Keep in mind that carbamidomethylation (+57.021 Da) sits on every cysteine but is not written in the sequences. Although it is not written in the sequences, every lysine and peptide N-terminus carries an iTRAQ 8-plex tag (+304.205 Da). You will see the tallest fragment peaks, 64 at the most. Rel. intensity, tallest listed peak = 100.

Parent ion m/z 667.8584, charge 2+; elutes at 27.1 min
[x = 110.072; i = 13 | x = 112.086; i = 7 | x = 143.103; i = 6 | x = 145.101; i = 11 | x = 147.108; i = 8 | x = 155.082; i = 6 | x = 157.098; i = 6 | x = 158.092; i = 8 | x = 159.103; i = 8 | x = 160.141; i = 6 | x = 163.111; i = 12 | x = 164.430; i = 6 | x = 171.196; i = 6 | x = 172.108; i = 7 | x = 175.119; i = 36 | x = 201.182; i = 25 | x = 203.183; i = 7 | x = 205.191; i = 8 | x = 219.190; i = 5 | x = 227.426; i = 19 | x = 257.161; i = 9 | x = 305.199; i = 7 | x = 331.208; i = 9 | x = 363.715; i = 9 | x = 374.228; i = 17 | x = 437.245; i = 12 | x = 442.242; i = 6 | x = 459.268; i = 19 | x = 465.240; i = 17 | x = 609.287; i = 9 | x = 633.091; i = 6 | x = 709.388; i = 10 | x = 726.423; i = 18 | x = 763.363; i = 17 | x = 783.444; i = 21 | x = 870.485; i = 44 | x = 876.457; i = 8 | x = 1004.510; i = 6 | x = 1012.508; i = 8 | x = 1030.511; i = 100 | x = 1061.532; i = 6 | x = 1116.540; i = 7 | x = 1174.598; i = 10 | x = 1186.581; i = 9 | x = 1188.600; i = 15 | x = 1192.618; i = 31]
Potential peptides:
1. CSGPGLGAGVR, probability 99%
Elemental formula: C48[13C]7H95N18[15N]O17S | Calculated mass: 1333.7079 Da | Precursor error: -4.2 ppm | Share of listed intensity explained: 44% | Bonds covered: 8 of 10 | Observed mass: 1333.702 Da | Residues whose order the peaks leave open: P4-G5, G7-A8
Fragment ions:
* 112.09 = R-NH3 immonium
* 155.08 = GP internal
* 157.10 = GV internal
* 158.09 = y1-NH3
* 175.12 = y1
* 257.16 = y2-NH3
* 331.21 = y3
* 363.72 = y8++
* 437.25 = a1
* 442.24 = y5-NH3
* 459.27 = y5
* 465.24 = b1
* 609.29 = b3
* 709.39 = y8-NH3
* 726.42 = y8
* 763.36 = b5
* 783.44 = y9
* 870.49 = y10
* 876.46 = b6
* 1004.51 = b8
* 1061.53 = b9

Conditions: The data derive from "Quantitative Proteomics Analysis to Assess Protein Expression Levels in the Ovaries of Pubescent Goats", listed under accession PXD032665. Sample from Capra hircus. Conditions of this sample: strain: Anhui white goat; material: ovary; itraq mix: prepubertal and pubertal ovaries. The sample was digested using trypsin. The instrument used was Q Exactive HF.